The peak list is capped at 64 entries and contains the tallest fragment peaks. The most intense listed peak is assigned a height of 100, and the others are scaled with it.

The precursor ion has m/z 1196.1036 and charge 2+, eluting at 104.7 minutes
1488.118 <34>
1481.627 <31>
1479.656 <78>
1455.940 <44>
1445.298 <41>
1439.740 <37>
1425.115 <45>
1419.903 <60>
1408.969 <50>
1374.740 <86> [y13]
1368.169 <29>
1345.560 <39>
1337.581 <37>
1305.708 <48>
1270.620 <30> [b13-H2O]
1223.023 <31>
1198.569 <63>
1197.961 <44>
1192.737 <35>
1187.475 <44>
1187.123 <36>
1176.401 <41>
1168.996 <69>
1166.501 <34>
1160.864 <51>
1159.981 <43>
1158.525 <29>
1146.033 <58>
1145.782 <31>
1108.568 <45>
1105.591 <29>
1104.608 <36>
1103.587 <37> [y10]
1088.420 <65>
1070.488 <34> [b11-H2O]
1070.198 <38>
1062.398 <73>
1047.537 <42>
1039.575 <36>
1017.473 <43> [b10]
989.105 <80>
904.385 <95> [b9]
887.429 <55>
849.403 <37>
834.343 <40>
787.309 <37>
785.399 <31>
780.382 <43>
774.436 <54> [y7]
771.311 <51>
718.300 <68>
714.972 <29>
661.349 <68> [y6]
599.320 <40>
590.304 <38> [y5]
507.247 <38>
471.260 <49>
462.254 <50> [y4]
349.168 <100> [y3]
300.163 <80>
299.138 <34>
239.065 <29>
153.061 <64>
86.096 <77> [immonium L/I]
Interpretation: DTSLVSDDAIASIESIIAQIDSK
Chance of being right: 0.90
Alternative assignments: none
Modified residues: none
Calculated monoisotopic mass: 2390.2064 Da
Error: -5.8 ppm
Matched intensity: 23%
Bonds covered: 8 of 22
Observed mass: 2390.193 Da
Residues the ladder does not order: D1-A9, A11-I13, E14-I16, D21-K23

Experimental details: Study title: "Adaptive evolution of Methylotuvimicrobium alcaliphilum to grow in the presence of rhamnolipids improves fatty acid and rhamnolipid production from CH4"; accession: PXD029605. The specimen is from Methylotuvimicrobium alcaliphilum 20Z. Proteolysis: trypsin. The measurements were made on 6550 iFunnel Q-TOF LC/MS.